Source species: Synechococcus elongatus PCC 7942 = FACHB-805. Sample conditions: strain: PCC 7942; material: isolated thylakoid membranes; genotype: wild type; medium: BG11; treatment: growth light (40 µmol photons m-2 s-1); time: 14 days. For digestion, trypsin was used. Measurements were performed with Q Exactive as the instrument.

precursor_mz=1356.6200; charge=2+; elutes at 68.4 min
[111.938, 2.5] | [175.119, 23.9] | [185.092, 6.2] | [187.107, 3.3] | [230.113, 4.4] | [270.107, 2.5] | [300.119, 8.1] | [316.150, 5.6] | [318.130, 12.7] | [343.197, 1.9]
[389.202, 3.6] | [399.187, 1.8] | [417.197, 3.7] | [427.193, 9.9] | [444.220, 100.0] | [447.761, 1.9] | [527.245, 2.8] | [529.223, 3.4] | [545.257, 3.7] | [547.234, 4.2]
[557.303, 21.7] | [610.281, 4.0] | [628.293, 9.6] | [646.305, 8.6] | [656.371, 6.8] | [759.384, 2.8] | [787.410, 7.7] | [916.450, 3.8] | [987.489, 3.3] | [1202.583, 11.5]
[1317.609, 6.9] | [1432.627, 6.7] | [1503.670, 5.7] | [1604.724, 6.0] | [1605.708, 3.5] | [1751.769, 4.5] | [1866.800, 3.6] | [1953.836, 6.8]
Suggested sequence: TTDVTGAISDFTADDGSAAEMVIPGDR (confidence 99%)
PTMs: none | Formula: C112H178N30O46S | Theoretical neutral mass: 2711.2232 Da | Explained intensity: 91% | Bonds covered: 18 of 26 | Precursor neutral mass: 2711.225 Da | Order not shown by the fragments: T1-D3, T5-A7, G16-A18, P24-D26
Explained peaks: 175.119: y_1, 444.220: y_4, 557.303: y_5, 656.371: y_6, 787.410: y_7, 916.450: y_8, 987.489: y_9, 1202.583: y_12, 1317.609: y_13, 1432.627: y_14, 1503.670: y_15, 1604.724: y_16, 1751.769: y_17, 1866.800: y_18, 1953.836: y_19, 318.130: b_3, 417.197: b_4, 646.305: b_7, 759.384: b_8, 427.193: y_4-NH3, 185.092: b_2-H2O, 300.119: b_3-H2O, 399.187: b_4-H2O, 628.293: b_7-H2O, 389.202: a_4, 230.113: int(TGA), 270.107: int(PGD), 316.150: int(TDV), 343.197: int(TGAI)